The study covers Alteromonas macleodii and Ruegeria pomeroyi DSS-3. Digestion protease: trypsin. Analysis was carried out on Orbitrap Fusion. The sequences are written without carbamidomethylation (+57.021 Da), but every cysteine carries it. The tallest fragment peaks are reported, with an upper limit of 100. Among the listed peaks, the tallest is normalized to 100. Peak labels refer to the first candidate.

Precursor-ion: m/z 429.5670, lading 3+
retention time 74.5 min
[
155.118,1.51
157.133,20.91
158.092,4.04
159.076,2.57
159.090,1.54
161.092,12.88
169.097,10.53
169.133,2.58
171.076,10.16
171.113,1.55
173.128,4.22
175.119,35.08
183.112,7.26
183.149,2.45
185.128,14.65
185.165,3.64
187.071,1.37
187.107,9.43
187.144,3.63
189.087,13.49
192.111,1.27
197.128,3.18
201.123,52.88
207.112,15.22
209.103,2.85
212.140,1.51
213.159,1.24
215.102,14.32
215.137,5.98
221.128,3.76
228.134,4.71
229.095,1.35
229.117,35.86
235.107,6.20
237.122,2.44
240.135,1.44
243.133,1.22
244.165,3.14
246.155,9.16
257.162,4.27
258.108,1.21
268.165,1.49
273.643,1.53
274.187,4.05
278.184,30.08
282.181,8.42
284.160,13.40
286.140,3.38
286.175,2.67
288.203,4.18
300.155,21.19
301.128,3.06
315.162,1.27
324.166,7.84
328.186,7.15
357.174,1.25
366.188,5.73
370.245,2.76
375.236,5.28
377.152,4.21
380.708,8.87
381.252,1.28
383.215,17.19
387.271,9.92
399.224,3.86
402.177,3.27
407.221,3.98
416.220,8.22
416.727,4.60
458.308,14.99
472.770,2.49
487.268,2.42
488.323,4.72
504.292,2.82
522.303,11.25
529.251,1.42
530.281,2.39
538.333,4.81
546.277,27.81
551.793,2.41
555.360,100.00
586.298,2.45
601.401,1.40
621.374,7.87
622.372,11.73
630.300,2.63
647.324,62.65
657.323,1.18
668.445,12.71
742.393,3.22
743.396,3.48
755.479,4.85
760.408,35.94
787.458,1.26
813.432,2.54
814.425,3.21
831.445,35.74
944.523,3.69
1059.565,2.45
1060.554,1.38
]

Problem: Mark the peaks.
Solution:
175.119  y1 +R
246.155  y2 +A
383.215  y3 +H
192.111  y3^2
546.277  y4 +Y
273.643  y4^2
647.324  y5 +T
324.166  y5^2
760.408  y6 +L
380.708  y6^2
831.445  y7 +A
944.523  y8 +L
472.770  y8^2
1059.565  y9 +D
530.281  y9^2
228.134  b3 +GAV
158.092  y1-NH3
366.188  y3-NH3
529.251  y4-NH3
630.300  y5-NH3
315.162  y5-H2O^2
742.393  y6-H2O
813.432  y7-H2O
814.425  y7-NH3
407.221  y7-H2O^2
268.165  internal ALT-H2O
286.140  internal AVD
286.175  internal ALT
300.155  internal DLA
328.186  internal VDL
402.177  internal TYH

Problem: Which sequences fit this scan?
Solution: GAVDLALTYHAR (confident, 99%)
Looks chimeric with: TSLPALVR, charge 2, m/z 428.77; its peaks: b2 189.087, y2 274.187, y3 387.271, b4 399.224, y4 458.308, y5 555.360, y6 668.445, y7 755.479